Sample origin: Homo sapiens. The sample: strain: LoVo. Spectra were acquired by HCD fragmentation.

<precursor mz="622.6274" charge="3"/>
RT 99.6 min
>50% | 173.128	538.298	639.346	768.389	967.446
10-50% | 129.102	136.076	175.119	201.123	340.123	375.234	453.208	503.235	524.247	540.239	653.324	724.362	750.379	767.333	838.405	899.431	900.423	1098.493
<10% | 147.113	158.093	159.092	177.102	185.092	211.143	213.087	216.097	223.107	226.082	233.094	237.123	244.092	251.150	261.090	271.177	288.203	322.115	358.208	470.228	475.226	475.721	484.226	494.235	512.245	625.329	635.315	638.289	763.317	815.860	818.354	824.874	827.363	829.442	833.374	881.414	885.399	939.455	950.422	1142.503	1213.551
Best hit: SLSDHLANEMETYSLR (very strong)
PTMs: none
Monoisotopic mass: 1864.8625 Da
Cleavages seen: 12 of 15
Source protein: BTB/POZ domain-containing protein KCTD18 (KCTD18, Q6PI47)
Residues whose order the peaks leave open: S1-L2, S3-H5
Peak identities: 175.119 is y1; 288.203 is y2; 375.234 is y3; 538.298 is y4; 639.346 is y5; 768.389 is y6; 899.431 is y7; 1142.503 is y9; 1213.551 is y10; 833.374 is y14^2+; 201.123 is b2; 540.239 is b5; 653.324 is b6; 724.362 is b7; 838.405 is b8; 967.446 is b9; 484.226 is b9^2+; 1098.493 is b10; 158.093 is y1-NH3; 271.177 is y2-NH3; 358.208 is y3-NH3; 750.379 is y6-H2O; 881.414 is y7-H2O; 824.874 is y14-NH3^2+; 635.315 is b6-H2O; 950.422 is b9-NH3; 475.226 is b9-H2O^2+; 173.128 is a2; 512.245 is a5; 625.329 is a6; 939.455 is a9; 216.097 is internal NE-CO; 226.082 is internal NE-H2O; 233.094 is internal EM-CO; 244.092 is internal NE; 251.150 is internal HL; 261.090 is internal EM; 322.115 is internal SDH-H2O; 340.123 is internal SDH; 453.208 is internal LSDH; 136.076 is immonium Y